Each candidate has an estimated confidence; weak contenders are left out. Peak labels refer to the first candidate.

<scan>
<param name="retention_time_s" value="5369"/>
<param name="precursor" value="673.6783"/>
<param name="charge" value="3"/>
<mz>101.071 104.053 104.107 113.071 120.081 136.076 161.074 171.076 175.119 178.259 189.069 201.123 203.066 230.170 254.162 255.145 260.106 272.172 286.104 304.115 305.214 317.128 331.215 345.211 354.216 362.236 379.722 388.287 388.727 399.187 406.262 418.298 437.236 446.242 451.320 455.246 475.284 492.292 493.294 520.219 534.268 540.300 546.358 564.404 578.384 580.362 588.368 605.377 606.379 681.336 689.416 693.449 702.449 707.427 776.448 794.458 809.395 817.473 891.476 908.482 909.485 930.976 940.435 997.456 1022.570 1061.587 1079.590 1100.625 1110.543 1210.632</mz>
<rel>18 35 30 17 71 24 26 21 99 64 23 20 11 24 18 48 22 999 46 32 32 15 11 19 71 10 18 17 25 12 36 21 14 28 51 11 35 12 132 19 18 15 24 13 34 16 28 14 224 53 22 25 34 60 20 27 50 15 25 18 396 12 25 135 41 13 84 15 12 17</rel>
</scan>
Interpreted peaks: y1 +R = 175.119 | y2 +P = 272.172 | y4 +FD = 534.268 | y5 +F = 681.336 | y6 +Q = 809.395 | y7 +M = 940.435 | y8 +G = 997.456 | y9 +I = 1110.543 | b1 +(tmtpro)-T = 406.262 | b2 +S = 493.294 | b3 +I = 606.379 | b4 +T = 707.427 | b5 +S = 794.458 | b6 +D = 909.485 | b7 +I = 1022.570 | b8 +G = 1079.590 | b9 +M = 1210.632 | y2-H2O = 254.162 | y2-NH3 = 255.145 | b2-H2O = 475.284 | b3-H2O = 588.368 | b4-H2O = 689.416 | b5-H2O = 776.448 | b6-H2O = 891.476 | b8-H2O = 1061.587 | a3 = 578.384 | int GM-CO = 161.074 | int GM = 189.069 | int SI = 201.123 | int SD = 203.066 | int MQ = 260.106 | int TSD-H2O = 286.104 | int TSD = 304.115 | int GMQ = 317.128 | immonium Q = 101.071 | immonium M = 104.053 | immonium F = 120.081 | tag ion = 305.214
Interpretation: (tmtpro)-TSITSDIGMQFFDPR, high
Mods: a TMTpro tag on the N-terminus
Formula: C83[13C]7H140N20[15N]2O28S
Theoretical neutral mass: 2018.0104 Da
Precursor mass error: +1.3 ppm
Share of listed intensity explained: 81%
Cleavages seen: 13 of 14
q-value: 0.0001

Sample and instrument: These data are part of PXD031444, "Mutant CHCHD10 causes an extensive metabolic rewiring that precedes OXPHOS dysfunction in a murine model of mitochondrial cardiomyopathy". The biological source of the sample is Mus musculus. Proteolysis was carried out with trypsin. Precursors were fragmented using HCD; instrument: Orbitrap Fusion Lumos.